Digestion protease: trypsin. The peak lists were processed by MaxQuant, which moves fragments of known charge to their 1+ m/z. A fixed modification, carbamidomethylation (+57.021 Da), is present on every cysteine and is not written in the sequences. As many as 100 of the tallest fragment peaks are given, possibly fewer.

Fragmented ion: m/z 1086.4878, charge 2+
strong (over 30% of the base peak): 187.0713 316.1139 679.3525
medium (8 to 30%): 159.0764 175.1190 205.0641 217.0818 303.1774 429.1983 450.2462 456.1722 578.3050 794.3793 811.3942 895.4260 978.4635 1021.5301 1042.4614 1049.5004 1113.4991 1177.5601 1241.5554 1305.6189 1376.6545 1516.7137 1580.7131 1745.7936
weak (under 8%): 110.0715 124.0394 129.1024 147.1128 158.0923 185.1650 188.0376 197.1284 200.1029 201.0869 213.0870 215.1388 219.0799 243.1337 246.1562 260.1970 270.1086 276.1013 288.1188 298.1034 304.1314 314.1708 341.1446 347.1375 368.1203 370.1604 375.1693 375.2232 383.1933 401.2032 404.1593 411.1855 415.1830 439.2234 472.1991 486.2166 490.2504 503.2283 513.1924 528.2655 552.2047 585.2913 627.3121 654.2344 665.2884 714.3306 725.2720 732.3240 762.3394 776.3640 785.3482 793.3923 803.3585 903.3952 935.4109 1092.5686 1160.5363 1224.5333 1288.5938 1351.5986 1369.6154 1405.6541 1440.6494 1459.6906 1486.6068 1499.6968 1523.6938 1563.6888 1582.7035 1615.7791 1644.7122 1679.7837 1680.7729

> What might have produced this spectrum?
DAEIVGM[+15.9949]AQQAM[+15.9949]TDTQFGAR
Posterior probability: 0.99

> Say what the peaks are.
175.1190  y1
246.1562  y2
303.1774  y3
450.2462  y4
578.3050  y5
679.3525  y6
794.3793  y7
895.4260  y8
1042.4614  y9
1113.4991  y10
1241.5554  y11
1369.6154  y12
1440.6494  y13
1644.7122  y15
187.0713  b2
316.1139  b3
429.1983  b4
528.2655  b5
585.2913  b6
732.3240  b7
803.3585  b8
158.0923  y1-17
776.3640  y7-18
978.4635  y9-64
1049.5004  y10-64
1177.5601  y11-64
1224.5333  y11-17
1305.6189  y12-64
1351.5986  y12-18
1376.6545  y13-64
1523.6938  y14-64
1580.7131  y15-64
1679.7837  y16-64
298.1034  b3-18
411.1855  b4-18
785.3482  b8-18
159.0764  a2
288.1188  a3
401.2032  a4
200.1029  internal AQ
201.0869  internal AE
205.0641  internal GM[+15.9949]
215.1388  internal EI-28
217.0818  internal TD
219.0799  internal M[+15.9949]A
243.1337  internal EI
276.1013  internal GM[+15.9949]A
304.1314  internal VGM[+15.9949]
314.1708  internal AEI
347.1375  internal M[+15.9949]AQ
375.1693  internal VGM[+15.9949]A
404.1593  internal GM[+15.9949]AQ
1680.7729  y16-64 isotope

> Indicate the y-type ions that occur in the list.
y1, y2, y3, y4, y5, y6, y7, y8, y9, y10, y11, y12, y13 and y15.

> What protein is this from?
LOW QUALITY PROTEIN: myosin heavy chain, non-muscle (LOC118264677, A0A9R0E7Q1, Spodoptera frugiperda), residues 622 to 641 (not unique: other genes encoding it, 2).

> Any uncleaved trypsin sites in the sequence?
None.